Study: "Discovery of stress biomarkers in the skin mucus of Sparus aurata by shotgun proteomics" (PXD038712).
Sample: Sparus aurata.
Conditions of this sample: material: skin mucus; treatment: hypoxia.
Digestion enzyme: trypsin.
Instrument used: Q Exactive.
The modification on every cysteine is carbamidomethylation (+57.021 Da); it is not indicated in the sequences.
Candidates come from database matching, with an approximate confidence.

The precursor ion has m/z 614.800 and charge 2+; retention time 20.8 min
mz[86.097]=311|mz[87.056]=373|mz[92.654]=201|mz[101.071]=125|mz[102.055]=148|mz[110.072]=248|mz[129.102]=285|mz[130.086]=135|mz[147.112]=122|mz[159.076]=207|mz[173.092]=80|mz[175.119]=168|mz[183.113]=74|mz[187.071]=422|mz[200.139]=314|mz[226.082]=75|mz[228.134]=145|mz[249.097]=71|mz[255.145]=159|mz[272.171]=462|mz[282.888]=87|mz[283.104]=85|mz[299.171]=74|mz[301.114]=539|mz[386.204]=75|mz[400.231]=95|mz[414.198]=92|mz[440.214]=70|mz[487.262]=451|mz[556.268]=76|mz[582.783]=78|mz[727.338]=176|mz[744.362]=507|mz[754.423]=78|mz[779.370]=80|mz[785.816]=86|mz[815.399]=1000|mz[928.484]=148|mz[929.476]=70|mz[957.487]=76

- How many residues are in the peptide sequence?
  The peptide is 11 residues long.

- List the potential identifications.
  GENLAQESQPR, probability 99%

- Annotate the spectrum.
  m/z 86.097: imm L/I
m/z 87.056: imm N
m/z 101.071: imm Q
m/z 102.055: imm E
m/z 159.076: a2
m/z 175.119: y1
m/z 187.071: b2
m/z 200.139: int(NL-CO)
m/z 228.134: int(NL)
m/z 255.145: y2-NH3
m/z 272.171: y2
m/z 283.104: b3-H2O
m/z 299.171: int(NLA)
m/z 301.114: b3
m/z 386.204: a4
m/z 400.231: y3
m/z 414.198: b4
m/z 487.262: y4
m/z 727.338: y6-NH3
m/z 744.362: y6
m/z 815.399: y7
m/z 928.484: y8